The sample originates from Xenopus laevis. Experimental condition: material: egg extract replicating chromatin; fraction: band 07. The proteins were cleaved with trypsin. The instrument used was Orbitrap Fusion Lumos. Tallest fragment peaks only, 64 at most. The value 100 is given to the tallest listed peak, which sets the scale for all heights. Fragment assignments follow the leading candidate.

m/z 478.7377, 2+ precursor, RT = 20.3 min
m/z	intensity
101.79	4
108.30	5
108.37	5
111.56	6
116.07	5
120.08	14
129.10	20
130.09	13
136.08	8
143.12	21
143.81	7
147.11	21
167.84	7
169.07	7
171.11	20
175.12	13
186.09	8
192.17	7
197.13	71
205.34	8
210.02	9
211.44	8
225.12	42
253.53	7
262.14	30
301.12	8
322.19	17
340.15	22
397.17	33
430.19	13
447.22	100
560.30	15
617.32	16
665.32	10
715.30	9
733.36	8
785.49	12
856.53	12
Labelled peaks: 129.10 [y1-H2O]; 130.09 [y1-NH3]; 143.12 [internal GL-CO]; 147.11 [y1]; 171.11 [internal GL]; 186.09 [internal GQ]; 197.13 [a2]; 225.12 [b2]; 262.14 [y2]; 340.15 [b3]; 397.17 [b4]; 430.19 [y4-NH3]; 447.22 [y4]; 560.30 [y5]; 617.32 [y6]
Peptide matches:
1. [-17.0265]-QLDGLGQDK	99%
Modifications: cyclisation to pyroglutamate on the N-terminus
Molecular formula: C40H65N11O16
Bond coverage: 6 of 8
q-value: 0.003
Residues whose order the peaks leave open: Q1-L2, G6-Q7